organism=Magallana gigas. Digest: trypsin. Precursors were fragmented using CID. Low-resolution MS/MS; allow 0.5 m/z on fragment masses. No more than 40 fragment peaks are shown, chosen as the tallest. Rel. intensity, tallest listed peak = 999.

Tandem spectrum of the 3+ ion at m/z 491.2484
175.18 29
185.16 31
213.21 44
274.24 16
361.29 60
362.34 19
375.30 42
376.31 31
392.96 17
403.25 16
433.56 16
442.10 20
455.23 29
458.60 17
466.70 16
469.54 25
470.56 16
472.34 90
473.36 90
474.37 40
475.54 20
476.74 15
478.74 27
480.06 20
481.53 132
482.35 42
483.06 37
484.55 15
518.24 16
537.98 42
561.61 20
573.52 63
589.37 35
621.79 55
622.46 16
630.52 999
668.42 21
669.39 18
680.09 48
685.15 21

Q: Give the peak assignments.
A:
mz,ion
630.52,y11++
573.52,y10++
680.09,y12++
213.21,b2
537.98,y9++
589.37,y5
185.16,a2
175.18,y1

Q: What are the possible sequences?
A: LVNANHYAADEVR (confidence 99%)